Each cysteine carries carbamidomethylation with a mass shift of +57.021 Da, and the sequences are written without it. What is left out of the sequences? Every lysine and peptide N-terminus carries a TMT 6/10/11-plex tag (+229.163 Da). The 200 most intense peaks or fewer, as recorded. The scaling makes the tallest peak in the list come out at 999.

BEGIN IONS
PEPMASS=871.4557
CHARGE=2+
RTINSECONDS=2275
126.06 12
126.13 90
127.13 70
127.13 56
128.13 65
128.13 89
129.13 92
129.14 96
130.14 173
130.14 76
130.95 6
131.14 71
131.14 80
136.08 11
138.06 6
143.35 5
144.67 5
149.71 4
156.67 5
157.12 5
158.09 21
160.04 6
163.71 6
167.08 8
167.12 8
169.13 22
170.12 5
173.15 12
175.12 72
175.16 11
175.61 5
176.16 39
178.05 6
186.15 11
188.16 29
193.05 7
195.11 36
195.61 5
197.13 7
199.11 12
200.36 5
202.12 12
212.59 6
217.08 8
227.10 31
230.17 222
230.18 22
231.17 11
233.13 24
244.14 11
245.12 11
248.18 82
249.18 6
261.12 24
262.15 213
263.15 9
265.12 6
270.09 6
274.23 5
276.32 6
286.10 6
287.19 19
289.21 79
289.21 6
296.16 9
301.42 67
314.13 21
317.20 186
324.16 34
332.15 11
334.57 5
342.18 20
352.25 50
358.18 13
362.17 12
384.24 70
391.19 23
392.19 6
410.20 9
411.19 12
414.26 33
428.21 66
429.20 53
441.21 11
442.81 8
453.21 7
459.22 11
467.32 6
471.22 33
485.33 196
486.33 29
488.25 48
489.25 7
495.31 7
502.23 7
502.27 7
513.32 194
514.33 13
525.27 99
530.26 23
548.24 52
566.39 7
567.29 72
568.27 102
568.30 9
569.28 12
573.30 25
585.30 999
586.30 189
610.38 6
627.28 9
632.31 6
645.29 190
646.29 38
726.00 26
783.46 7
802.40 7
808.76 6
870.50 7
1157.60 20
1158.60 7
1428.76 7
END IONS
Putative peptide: SPVPPYTADPPESR
Est. probability: 0.99
Elemental formula: C75[13C]4H121N18[15N]O25 | Explained intensity: 82% | Cleavages seen: 9 of 13 | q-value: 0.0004 | Species: Mus musculus | Neutral mass: 1740.897 Da
Fragment ions: 585.30 y5, 230.17 intact tag, 262.15 y2, 485.33 a3, 513.32 b3, 645.29 internal PPYTAD, 586.30 y5 isotope, 317.20 b1, 130.14 reporter, 568.27 y5-NH3, 129.14 reporter, 129.13 reporter, 126.13 reporter, 128.13 reporter, 131.14 reporter, 289.21 a1, 130.14 reporter, 567.29 y5-H2O, 175.12 y1, 131.14 reporter, 127.13 reporter, 128.13 reporter, 127.13 reporter, 548.24 internal PYTAD, 488.25 y4, 646.29 internal PPYTAD isotope, 195.11 internal PP, 324.16 internal PPE, 414.26 b2, 471.22 y4-NH3, 227.10 internal PE, 486.33 a3 isotope, 233.13 internal PY-CO, 261.12 internal PY, 391.19 y3, 530.26 internal PPYTA, 169.13 internal PV-CO, 314.13 internal PES, 158.09 y1-NH3, 1157.60 b9, 358.18 internal PPY, 514.33 b3 isotope, 411.19 internal PPES, 362.17 internal PYT, 569.28 y5-NH3 isotope, 199.11 internal PE-CO, 136.08 imm Y, 244.14 y2-H2O, 245.12 y2-NH3, 459.22 internal PPYT, 231.17 intact tag isotope, 263.15 y2 isotope, 568.30 y5-H2O isotope, 167.12 internal PP-CO, 217.08 internal ES, 197.13 internal PV, 495.31 b3-H2O, 489.25 y4 isotope, 1158.60 b9 isotope, 265.12 internal YT, 392.19 y3 isotope, 610.38 b4

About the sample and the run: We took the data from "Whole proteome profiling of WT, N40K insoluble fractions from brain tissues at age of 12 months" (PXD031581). The sample is from Mus musculus. Sample details: run type: fraction series; material: hippocampus; time: 12 months of age; extract: RIPA-insoluble fraction (8 M urea, 2% SDS); tmt mix: wild type and N40K transgenic; fraction: 34. The proteins had been digested by trypsin. Instrument = Q Exactive HF; fragmentation = HCD.